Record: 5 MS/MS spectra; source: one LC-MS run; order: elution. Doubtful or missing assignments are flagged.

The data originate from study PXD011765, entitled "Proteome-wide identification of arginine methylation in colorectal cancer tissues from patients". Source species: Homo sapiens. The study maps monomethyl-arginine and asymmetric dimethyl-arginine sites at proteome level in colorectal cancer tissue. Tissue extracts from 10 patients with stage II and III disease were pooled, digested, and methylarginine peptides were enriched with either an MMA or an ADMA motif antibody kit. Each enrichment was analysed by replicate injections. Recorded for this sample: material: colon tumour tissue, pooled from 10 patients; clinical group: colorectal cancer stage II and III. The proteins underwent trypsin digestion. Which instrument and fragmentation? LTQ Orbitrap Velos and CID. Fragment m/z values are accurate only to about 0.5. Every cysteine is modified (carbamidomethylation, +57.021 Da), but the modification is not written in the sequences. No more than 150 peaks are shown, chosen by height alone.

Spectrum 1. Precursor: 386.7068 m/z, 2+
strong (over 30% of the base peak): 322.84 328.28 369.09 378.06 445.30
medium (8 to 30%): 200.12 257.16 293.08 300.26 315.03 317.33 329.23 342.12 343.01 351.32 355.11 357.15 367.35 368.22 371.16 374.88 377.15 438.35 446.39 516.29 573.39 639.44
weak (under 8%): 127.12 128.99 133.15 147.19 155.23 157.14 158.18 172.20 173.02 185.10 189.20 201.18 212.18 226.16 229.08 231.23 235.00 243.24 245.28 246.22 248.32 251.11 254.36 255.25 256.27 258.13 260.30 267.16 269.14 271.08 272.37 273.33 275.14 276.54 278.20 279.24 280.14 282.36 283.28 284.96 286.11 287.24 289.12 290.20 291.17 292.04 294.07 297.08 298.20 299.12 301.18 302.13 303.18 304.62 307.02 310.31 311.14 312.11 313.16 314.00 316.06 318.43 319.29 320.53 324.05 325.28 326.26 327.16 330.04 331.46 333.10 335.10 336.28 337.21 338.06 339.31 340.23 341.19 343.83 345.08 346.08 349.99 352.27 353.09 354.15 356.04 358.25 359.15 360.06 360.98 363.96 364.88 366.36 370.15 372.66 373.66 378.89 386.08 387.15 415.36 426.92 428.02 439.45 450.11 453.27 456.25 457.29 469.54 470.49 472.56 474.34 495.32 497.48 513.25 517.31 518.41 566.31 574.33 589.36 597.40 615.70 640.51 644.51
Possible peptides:
- AGAGAGAGAR[+14.0157] - 0.99
Calculated monoisotopic mass: 771.3987 Da
Error: +0.4 ppm
Measured neutral mass: 771.399 Da
Stretches of unproven order: G6-A7
Fragment matches: 378.06 is precursor-H2O++ | 445.30 is y5 | 328.28 is b5 | 322.84 is y8++ | 317.33 is y3 | 573.39 is y7 | 300.26 is y3-NH3 or a5 | 516.29 is y6 | 351.32 is y9++ | 446.39 is y5 M+1 | 438.35 is b7-H2O | 257.16 is b4 | 200.12 is b3 | 456.25 is b7 | 574.33 is y7 M+1 | 189.20 is y1 | 439.45 is b7-H2O M+1 | 260.30 is y2 | 566.31 is b9-H2O | 517.31 is y6 M+1 | 457.29 is b7 M+1

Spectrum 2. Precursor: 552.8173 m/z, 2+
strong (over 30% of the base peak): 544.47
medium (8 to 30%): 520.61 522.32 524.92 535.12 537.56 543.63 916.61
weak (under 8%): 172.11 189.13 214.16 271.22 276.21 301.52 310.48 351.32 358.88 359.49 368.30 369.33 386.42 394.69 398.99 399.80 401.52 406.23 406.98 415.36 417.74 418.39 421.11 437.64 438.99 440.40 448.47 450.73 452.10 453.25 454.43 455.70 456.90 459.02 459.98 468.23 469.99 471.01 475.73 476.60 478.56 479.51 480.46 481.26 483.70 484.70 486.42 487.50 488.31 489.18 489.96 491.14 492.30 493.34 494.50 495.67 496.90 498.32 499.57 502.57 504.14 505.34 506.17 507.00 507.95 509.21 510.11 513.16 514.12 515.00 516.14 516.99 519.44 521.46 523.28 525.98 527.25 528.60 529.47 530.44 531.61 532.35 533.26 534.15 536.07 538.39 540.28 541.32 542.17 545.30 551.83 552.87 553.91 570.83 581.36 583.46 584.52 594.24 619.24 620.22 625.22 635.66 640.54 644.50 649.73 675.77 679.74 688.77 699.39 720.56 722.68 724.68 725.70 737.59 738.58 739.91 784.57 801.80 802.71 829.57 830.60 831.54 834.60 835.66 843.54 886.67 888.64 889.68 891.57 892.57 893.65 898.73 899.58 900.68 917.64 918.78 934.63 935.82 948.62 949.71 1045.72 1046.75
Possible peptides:
- RGGPPGPPISR[+14.0157] - 0.99
Calculated monoisotopic mass: 1103.6200 Da
Error: +0.1 ppm
Measured neutral mass: 1103.620 Da
Stretches of unproven order: P5-G6, P7-I9
Fragment matches: 543.63 is precursor-H2O++ | 916.61 is b10 | 522.32 is b6 | 829.57 is b9 | 917.64 is b10 M+1 | 948.62 is y10 | 523.28 is b6 M+1 | 891.57 is y9 | 583.46 is y5 | 189.13 is y1 | 834.60 is y8 | 949.71 is y10 M+1 | 899.58 is b10-NH3 | 172.11 is y1-NH3 | 737.59 is y7 | 830.60 is b9 M+1 | 892.57 is y9 M+1 | 835.66 is y8 M+1 | 738.58 is y7 M+1 | 584.52 is y5 M+1 | 900.68 is b10-NH3 M+1

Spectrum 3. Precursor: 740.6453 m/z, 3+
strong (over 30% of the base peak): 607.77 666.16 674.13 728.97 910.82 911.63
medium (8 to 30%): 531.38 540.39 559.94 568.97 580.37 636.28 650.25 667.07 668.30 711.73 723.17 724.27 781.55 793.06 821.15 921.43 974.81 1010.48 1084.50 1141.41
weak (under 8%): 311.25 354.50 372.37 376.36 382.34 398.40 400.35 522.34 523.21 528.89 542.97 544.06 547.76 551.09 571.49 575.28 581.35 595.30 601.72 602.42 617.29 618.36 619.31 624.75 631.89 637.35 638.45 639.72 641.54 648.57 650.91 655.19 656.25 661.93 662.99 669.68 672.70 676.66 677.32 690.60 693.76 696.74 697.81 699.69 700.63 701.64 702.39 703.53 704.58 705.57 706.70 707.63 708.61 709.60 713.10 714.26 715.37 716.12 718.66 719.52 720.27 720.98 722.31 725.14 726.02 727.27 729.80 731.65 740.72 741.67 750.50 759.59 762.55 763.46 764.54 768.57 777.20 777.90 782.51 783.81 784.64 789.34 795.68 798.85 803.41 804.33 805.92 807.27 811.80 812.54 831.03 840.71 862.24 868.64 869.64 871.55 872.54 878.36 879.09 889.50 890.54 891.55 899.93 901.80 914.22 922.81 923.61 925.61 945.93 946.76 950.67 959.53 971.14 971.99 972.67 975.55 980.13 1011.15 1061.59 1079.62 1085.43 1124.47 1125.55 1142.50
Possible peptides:
- NM[+15.9949]GGPYGGGNYGPGGSGGSGGYGGR[+14.0157] - 0.99
Calculated monoisotopic mass: 2218.9086 Da
Error: +2.4 ppm
Measured neutral mass: 2218.914 Da
Stretches of unproven order: N1-Y6, G7-N10, P13-S16, G18-S19, G20-R25
Fragment matches: 540.39 is y13++ | 568.97 is y14++ | 724.27 is y8 | 650.25 is y15++ or y7-NH3 | 531.38 is y13-H2O++ | 781.55 is y9 | 559.94 is y14-H2O++ | 580.37 is y6 | 1084.50 is b11 | 1141.41 is b12 | 821.15 is b19++ | 793.06 is y19++ | 921.43 is b10 | 636.28 is b6 | 725.14 is y8 M+1 | 1142.50 is b12 M+1 | 1085.43 is b11 M+1 | 1079.62 is y13 | 782.51 is y9 M+1 | 637.35 is b6 M+1 | 581.35 is y6 M+1

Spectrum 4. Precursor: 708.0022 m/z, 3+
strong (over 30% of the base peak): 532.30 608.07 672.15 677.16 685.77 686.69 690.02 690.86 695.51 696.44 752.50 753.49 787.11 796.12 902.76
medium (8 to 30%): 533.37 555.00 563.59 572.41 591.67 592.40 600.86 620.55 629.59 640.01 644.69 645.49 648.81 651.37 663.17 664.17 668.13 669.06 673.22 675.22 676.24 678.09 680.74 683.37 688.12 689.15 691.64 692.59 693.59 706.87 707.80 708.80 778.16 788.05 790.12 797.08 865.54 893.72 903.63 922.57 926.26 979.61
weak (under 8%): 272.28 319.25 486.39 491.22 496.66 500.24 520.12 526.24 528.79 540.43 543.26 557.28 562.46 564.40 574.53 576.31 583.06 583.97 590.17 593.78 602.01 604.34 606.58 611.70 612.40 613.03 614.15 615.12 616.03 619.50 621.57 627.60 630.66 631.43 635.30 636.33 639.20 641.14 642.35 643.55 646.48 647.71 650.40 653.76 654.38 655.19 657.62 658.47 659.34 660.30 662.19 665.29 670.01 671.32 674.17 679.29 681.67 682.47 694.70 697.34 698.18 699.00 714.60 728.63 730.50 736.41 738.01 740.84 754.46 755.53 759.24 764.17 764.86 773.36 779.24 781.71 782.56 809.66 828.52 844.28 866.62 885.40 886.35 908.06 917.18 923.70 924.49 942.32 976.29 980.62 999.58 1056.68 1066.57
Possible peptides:
- GNM[+15.9949]PQR[+14.0157]GGGGGGSGGIGYPYPR - 0.99
Calculated monoisotopic mass: 2120.9810 Da
Error: +1.8 ppm
Measured neutral mass: 2120.985 Da
Stretches of unproven order: G1-N2, P4-Q5, R6-G8, P19-Y20, P21-R22
Fragment matches: 752.50 is y6 | 902.76 is y19++ | 685.77 is b16++ | 532.30 is y4 | 796.12 is b18++ | 787.11 is b18-H2O++ | 695.51 is y5 | 753.49 is y6 M+1 | 572.41 is b13++ | 926.26 is b20++ | 979.61 is y9 | 629.59 is b15++ | 533.37 is y4 M+1 | 620.55 is b15-H2O++ | 600.86 is b14++ | 922.57 is y8 | 651.37 is y20+++ | 865.54 is y7 | 790.12 is y17++ | 272.28 is y2 | 923.70 is y8 M+1 | 980.62 is y9 M+1 | 1066.57 is y10 | 866.62 is y7 M+1 | 885.40 is b9 | 828.52 is b8 | 319.25 is b3 | 886.35 is b9 M+1 | 999.58 is b11

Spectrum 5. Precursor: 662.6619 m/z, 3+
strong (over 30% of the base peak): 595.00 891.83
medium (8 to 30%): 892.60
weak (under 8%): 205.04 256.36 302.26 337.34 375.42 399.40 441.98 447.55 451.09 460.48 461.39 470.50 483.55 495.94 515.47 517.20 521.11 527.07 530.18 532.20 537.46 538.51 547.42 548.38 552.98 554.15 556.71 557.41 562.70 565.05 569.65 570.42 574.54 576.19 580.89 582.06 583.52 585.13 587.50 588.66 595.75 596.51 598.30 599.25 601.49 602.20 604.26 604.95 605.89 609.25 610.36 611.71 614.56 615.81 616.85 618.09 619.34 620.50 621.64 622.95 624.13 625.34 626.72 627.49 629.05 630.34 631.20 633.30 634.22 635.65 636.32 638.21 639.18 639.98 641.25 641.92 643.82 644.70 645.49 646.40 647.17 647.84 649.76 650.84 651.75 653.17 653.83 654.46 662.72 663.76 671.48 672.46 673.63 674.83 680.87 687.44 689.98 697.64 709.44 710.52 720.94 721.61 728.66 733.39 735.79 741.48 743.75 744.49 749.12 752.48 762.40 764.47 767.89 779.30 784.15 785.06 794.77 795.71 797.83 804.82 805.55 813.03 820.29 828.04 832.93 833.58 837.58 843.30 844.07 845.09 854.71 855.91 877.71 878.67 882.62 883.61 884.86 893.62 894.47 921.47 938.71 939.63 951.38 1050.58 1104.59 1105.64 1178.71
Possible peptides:
- GM[+15.9949]PPPLR[+14.0157]GGPGGPGGPGGPMGR - 0.55
Measured neutral mass: 1984.964 Da
Fragment matches: 595.00 is y20+++ | 891.83 is y20++ | 843.30 is y19++